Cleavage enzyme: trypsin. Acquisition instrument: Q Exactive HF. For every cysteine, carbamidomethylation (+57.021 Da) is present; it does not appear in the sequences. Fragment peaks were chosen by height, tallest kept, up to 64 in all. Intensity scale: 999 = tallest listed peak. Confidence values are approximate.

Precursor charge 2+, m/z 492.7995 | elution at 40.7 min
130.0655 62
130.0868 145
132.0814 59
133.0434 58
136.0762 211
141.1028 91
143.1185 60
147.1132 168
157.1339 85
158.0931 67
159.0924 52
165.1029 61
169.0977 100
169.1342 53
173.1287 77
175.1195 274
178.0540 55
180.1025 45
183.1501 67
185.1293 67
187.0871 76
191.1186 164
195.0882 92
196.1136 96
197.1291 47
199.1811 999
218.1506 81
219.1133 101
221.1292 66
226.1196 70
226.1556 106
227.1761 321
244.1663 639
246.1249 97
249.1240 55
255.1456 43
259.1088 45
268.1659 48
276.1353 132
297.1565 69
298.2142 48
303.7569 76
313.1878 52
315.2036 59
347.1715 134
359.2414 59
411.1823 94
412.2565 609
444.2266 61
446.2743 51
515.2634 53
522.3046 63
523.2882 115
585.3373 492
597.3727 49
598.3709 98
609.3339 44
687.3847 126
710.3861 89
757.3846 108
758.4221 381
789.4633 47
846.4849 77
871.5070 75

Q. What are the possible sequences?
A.
* LLAFQPAPK 99%

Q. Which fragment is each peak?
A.
m/z 147.11: y_1
m/z 244.17: y_2
m/z 315.20: y_3
m/z 412.26: y_4
m/z 687.38: y_6
m/z 758.42: y_7
m/z 871.51: y_8
m/z 227.18: b_2
m/z 298.21: b_3
m/z 130.09: y_1-NH3
m/z 226.16: y_2-H2O
m/z 523.29: y_5-NH3
m/z 199.18: a_2
m/z 141.10: internal PA-CO
m/z 157.13: internal LA-CO
m/z 169.10: internal PA
m/z 185.13: internal LA
m/z 191.12: internal AF-CO
m/z 219.11: internal AF
m/z 226.12: internal QP
m/z 276.14: internal FQ
m/z 297.16: internal QPA
m/z 347.17: internal AFQ
m/z 444.23: internal AFQP

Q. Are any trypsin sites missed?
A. None present.

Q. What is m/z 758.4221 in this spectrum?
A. The ion y_7 gives the peak at m/z 758.4221; it corresponds to the last 7 residues (AFQPAPK), charge 1+.

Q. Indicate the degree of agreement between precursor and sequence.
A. The mass error is +4.1 ppm, as the calculated m/z is 492.7975.